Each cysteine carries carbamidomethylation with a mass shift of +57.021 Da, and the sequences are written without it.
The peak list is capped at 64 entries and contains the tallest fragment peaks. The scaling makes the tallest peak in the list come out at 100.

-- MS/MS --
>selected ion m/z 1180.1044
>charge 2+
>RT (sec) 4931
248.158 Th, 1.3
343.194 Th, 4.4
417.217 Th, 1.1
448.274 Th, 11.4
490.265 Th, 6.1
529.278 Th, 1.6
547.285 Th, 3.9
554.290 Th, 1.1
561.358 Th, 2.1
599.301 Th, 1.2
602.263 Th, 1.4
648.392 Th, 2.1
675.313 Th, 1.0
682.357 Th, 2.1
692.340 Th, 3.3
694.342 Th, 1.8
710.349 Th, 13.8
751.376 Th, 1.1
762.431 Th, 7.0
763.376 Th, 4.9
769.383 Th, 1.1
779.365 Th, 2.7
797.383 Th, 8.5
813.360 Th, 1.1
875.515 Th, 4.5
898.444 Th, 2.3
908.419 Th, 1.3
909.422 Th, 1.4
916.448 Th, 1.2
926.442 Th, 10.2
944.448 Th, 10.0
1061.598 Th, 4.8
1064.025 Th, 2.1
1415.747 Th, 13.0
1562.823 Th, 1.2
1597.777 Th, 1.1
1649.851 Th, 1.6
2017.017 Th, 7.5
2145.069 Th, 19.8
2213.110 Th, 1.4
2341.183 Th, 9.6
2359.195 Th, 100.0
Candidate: TIQFGYSFPQEWINSISLTK [high]
Elemental formula: C111H163N25O32 | Theoretical neutral mass: 2358.1896 Da | Explained intensity: 90% | Bonds covered: 15 of 19 | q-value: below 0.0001 | From protein: TonB-linked outer membrane protein, SusC/RagA family (SAMN05444388_101374, A0A1M5GE35) | Species: Flavobacterium johnsoniae | Order not shown by the fragments: T1-I2, P9-E11, S17-L18
Annotated peaks: 248.158: y2, 343.194: b3, 448.274: y4, 490.265: b4, 529.278: b5-18, 547.285: b5, 561.358: y5, 648.392: y6, 682.357: a6, 692.340: b6-18, 710.349: b6, 762.431: y7, 769.383: a7, 779.365: b7-18, 797.383: b7, 875.515: y8, 898.444: y15-17(2+), 916.448: a8, 926.442: b8-18, 944.448: b8, 1061.598: y9, 1064.025: y18-18(2+), 1415.747: y12, 1562.823: y13, 1597.777: b13, 1649.851: y14, 2017.017: y17, 2145.069: y18, 2213.110: b19, 2359.195: parent

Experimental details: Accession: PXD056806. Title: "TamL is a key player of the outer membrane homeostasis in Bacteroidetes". Source species: Flavobacterium johnsoniae. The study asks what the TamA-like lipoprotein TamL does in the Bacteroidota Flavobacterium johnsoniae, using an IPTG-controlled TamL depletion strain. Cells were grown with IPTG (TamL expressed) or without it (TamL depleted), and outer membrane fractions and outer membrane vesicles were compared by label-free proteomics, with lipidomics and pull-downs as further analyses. Sample details: medium: CYE medium. Proteolytic enzyme: trypsin. Analysis was carried out on timsTOF Pro.